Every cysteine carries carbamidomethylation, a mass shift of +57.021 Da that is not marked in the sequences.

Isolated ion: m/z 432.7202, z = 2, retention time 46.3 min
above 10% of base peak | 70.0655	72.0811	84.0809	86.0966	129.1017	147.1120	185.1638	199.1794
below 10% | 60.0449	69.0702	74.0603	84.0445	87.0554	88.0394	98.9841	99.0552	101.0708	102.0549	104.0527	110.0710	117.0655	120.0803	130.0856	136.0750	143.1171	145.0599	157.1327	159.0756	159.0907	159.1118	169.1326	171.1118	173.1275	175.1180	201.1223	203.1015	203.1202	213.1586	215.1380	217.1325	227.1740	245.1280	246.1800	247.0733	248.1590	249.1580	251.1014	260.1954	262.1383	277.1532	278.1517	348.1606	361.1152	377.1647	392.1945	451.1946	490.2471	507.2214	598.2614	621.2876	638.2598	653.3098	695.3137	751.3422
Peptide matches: {"ILMDNMK": "99%"}
PTMs: none | Calculated mass: 863.4245 Da | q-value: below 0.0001 | Protein: Anterior gradient 2 (AGR2, A0A671U4C8) | Protein positions: 173-179
Peaks accounted for: 147.1120 is y1, 278.1517 is y2, 392.1945 is y3, 507.2214 is y4, 638.2598 is y5, 751.3422 is y6, 227.1740 is b2, 129.1017 is y1-H2O, 130.0856 is y1-NH3, 199.1794 is a2, 245.1280 is int LM, 247.0733 is int MD, 361.1152 is int MDN, 84.0809 is imm. K-NH3, 86.0966 is imm. L/I, 87.0554 is imm. N, 88.0394 is imm. D, 104.0527 is imm. M

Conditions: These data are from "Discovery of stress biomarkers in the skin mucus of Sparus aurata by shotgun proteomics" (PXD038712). Organism: Sparus aurata. Experimental condition: material: skin mucus; treatment: hypoxia. Digested with trypsin. Measured on Q Exactive.